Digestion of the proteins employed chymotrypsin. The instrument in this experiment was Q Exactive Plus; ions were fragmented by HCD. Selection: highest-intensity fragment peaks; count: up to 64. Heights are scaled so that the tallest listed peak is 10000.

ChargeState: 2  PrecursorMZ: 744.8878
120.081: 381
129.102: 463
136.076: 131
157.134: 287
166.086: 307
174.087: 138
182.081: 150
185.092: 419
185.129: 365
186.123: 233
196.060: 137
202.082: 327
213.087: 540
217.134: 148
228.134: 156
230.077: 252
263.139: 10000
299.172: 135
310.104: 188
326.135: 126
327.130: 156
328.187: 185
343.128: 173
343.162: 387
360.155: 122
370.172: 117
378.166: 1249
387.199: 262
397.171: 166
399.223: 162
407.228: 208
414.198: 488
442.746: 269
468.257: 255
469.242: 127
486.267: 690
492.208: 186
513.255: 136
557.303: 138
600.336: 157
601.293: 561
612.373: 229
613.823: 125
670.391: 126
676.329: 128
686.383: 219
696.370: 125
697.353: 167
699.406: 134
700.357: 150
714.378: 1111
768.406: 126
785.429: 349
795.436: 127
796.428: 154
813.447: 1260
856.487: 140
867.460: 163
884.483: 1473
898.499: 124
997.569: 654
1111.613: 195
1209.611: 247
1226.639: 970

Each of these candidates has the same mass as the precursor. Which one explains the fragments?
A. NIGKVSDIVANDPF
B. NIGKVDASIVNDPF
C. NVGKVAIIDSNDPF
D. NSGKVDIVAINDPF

Choice D (NSGKVDIVAINDPF). Ion types: b and y; matched: 10 for A, 11 for B, 8 for C and 18 for D.

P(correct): 0.99
Annotated peaks: 120.081 [imm(F)] | 157.134 [int. AI-CO] | 166.086 [y1] | 174.087 [a2] | 185.092 [int. DP-CO] | 185.129 [int. AI] | 186.123 [int. GK] | 202.082 [b2] | 213.087 [int. DP] | 228.134 [int. IN] | 230.077 [int. ND] | 263.139 [y2] | 299.172 [int. AIN] | 327.130 [int. NDP] | 328.187 [int. VDI] | 343.162 [int. IND] | 360.155 [y3-H2O] | 370.172 [b4-NH3] | 378.166 [y3] | 387.199 [b4] | 399.223 [int. DIVA] | 407.228 [b8^2] | 414.198 [int. AIND] | 442.746 [b9^2] | 468.257 [b5-H2O] | 469.242 [b5-NH3] | 486.267 [b5] | 492.208 [y4] | 601.293 [b6] | 613.823 [b12^2] | 676.329 [y6] | 686.383 [a7] | 696.370 [b7-H2O] | 697.353 [b7-NH3] | 714.378 [b7] | 795.436 [b8-H2O] | 813.447 [b8] | 856.487 [a9] | 867.460 [b9-NH3] | 884.483 [b9] | 997.569 [b10] | 1111.613 [b11] | 1209.611 [b12-NH3] | 1226.639 [b12]